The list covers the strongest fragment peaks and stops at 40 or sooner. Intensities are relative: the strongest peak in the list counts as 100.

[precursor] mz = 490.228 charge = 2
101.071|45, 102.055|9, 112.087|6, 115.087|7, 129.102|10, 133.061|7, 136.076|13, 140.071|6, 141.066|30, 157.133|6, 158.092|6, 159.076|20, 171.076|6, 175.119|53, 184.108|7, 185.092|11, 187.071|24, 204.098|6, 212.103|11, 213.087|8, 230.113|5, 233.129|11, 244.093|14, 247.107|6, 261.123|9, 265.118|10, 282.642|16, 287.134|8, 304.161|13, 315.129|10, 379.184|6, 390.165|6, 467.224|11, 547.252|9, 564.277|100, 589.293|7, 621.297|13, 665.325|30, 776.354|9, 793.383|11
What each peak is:
y1 +R	175.119
y2 +E	304.161
y3 +Y	467.224
y4 +P	564.277
y4++	282.642
y5 +T	665.325
y6 +Q	793.383
b2 +AD	187.071
b3 +Q	315.129
y1-NH3	158.092
y4-NH3	547.252
y6-NH3	776.354
a2	159.076
a3	287.134
internal-QT-H2O	212.103
internal-QT	230.113
internal-PY-CO	233.129
internal-DQ	244.093
internal-PY	261.123
internal-PYE	390.165
imm(Q)	101.071
imm(E)	102.055
imm(R-NH3)	112.087
imm(Y)	136.076
Proposed peptide: ADQTPYER
Certainty: 99%
Other possibilities: none in contention
Modified residues: none
Theoretical neutral mass: 978.4407 Da
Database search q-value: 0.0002
Protein match: Molecular chaperone DnaJ (Synpcc7942_0558, Q31QS9)
Protein's organism: Synechococcus elongatus
Precursor neutral mass: 978.441 Da
Order not fixed by the main ion series: A1-D2

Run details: The sample comes from Synechococcus elongatus PCC 7942 = FACHB-805. Sample conditions: strain: PCC 7942; material: isolated thylakoid membranes; genotype: wild type; medium: BG11; treatment: growth light (40 µmol photons m-2 s-1); time: 14 days. The protease here was trypsin. MS/MS acquired on Q Exactive.